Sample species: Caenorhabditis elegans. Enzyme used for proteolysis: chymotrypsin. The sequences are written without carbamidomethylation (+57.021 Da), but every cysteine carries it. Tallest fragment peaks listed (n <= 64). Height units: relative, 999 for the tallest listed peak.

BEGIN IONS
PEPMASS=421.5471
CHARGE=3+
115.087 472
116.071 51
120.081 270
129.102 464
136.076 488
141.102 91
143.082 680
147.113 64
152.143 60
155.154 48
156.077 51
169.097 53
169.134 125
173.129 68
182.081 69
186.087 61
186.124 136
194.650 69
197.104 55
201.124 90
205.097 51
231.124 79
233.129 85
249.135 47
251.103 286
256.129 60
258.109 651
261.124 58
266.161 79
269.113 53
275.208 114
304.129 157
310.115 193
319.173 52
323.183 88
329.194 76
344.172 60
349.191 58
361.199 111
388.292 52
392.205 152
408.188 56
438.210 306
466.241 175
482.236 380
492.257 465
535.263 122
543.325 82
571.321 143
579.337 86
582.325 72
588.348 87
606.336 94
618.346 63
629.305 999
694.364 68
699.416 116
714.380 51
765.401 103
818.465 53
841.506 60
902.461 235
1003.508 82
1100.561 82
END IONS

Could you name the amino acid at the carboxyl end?
Tyrosine, symbol Y.

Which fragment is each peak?
y1	182.081
y2	269.113
y4	482.236
y5	629.305
b2	266.161
b3	323.183
b4	438.210
b5	535.263
y2-H2O	251.103
y3-NH3	408.188
b2-NH3	249.135
HGD internal	310.115
FGR internal	361.199
immonium F	120.081
immonium Y	136.076

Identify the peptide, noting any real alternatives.
  KHGDPVFGRSY (prob. 99%)